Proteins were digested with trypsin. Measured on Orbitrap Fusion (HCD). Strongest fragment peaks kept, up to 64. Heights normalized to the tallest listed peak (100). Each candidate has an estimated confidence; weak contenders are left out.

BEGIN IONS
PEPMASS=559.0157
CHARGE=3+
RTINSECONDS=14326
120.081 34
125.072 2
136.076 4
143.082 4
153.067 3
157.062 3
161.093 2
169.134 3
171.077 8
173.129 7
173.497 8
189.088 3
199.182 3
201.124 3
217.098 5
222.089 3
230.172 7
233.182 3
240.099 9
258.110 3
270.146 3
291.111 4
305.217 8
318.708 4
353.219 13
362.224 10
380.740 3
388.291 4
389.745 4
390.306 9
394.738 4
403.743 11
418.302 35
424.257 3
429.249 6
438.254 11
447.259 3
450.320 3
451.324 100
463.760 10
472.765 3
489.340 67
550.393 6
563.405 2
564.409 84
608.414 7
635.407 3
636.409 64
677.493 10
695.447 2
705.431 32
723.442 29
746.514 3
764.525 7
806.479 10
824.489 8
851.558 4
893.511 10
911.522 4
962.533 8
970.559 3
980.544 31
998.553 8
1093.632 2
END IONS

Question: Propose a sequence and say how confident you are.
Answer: (+304.21)-IAFSTSSLLK(+304.21)
How sure: 99%

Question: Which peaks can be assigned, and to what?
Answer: 120.081 = F immonium; 161.093 = int. ST-CO; 171.077 = int. ST-H2O; 173.129 = int. SL-CO; 189.088 = int. ST; 201.124 = int. SL; 305.217 = cleaved tag; 390.306 = a1; 418.302 = b1; 451.324 = y1; 489.340 = b2; 564.409 = y2; 608.414 = a3; 636.409 = b3; 677.493 = y3; 695.447 = a4; 705.431 = b4-H2O; 723.442 = b4; 746.514 = y4-H2O; 764.525 = y4; 806.479 = b5-H2O; 824.489 = b5; 851.558 = y5; 893.511 = b6-H2O; 911.522 = b6; 970.559 = a7; 980.544 = b7-H2O; 998.553 = b7; 1093.632 = b8-H2O